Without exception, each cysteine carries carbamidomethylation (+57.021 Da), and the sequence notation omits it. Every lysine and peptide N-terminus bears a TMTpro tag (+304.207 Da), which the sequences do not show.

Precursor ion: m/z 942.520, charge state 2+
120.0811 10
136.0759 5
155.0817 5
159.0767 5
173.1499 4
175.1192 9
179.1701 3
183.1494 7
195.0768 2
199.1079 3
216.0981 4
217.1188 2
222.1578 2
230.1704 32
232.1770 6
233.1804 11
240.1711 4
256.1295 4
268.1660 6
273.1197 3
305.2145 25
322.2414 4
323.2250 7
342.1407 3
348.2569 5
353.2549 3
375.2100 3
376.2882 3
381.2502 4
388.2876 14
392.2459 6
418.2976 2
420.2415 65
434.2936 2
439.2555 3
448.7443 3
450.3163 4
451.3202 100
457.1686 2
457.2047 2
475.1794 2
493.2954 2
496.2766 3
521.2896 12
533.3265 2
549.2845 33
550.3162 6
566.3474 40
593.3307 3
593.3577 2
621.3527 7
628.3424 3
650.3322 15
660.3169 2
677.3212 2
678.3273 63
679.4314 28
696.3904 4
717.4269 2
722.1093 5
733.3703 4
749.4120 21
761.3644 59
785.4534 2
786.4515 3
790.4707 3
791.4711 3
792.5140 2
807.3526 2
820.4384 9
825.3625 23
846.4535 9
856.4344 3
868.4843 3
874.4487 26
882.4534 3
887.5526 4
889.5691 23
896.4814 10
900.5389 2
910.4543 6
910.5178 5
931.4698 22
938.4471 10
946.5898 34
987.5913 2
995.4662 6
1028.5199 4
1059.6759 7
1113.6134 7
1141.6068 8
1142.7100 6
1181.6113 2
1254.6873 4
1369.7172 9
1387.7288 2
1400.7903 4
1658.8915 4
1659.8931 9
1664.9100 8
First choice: DEEM[Oxidation]IGPIIDK
Confidence: firm
Modifications: oxidation on M4 | Formula: C70[13C]14H140N14[15N]4O27S | Calculated monoisotopic mass: 1883.0207 Da | Matched intensity: 67% | Species: Rattus norvegicus | Precursor neutral mass: 1883.025 Da
Fragment matches: 451.3202 y1, 420.2415 b1, 678.3273 b3, 761.3644 b4-CH4SO, 566.3474 y2, 946.5898 y6, 549.2845 b2, 679.4314 y3, 874.4487 b5-CH4SO, 305.2145 tag ion, 825.3625 b4, 889.5691 y5, 931.4698 b6-CH4SO, 650.3322 a3, 521.2896 a2, 938.4471 b5, 1369.7172 b10-CH4SO, 1141.6068 b8-CH4SO, 1059.6759 y7, 995.4662 b6, 392.2459 a1, 1142.7100 y8-CH4SO, 910.4543 a5, 268.1660 int(IGP), 155.0817 int(GP), 910.5178 precursor-CH4SO++, 1400.7903 y10-CH4SO, 381.2502 int(IGPI), 1254.6873 b9-CH4SO, 1028.5199 b7-CH4SO, 439.2555 int(PIID), 660.3169 b3-H2O, 434.2936 y1-NH3, 792.5140 y4, 807.3526 b4-H2O

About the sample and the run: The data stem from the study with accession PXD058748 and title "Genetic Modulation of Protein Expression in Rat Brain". Sampled organism(s): Rattus norvegicus. Digestion: trypsin. Instrument = Orbitrap Fusion; fragmentation = HCD.